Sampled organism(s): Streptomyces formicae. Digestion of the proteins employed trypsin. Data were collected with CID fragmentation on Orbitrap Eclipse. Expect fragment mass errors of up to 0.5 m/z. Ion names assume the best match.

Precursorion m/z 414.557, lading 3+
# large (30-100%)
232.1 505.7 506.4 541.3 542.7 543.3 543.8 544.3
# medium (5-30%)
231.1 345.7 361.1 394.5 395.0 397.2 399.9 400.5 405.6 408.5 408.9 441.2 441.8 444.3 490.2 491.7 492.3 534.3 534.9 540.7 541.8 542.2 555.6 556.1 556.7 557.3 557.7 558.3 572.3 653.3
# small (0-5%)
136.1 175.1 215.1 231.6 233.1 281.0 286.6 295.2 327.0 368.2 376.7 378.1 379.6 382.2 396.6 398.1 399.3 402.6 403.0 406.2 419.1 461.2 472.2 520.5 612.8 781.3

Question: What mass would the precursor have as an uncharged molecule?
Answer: 1240.649 Da, from (m/z − 1.00728) × 3.

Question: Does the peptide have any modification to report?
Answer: Yes, the peptide carries a TMTpro tag on the N-terminus.

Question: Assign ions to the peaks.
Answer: 175.1 [y1 +R], 232.1 [y2 +G], 361.1 [y3 +E], 490.2 [y4 +E], 653.3 [y5 +Y], 781.3 [y6 +Q], 461.2 [b1 +[+304.2071]-R], 231.1 [b1²⁺], 441.2 [b4²⁺ +QYE], 505.7 [b5²⁺ +E], 534.3 [b6²⁺ +G], 572.3 [b2-NH3], 408.9 [parent-H2O³⁺], 136.1 [imm. Y]

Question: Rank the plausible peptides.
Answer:
1. [+304.2071]-RQYEEGR [99%]

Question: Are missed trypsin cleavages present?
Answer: Cleavage did not occur after R1; the total is 1.

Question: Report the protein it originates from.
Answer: Ketol-acid reductoisomerase (NADP(+)) (ilvC, A0ABY3WLM2), residues 139 to 145.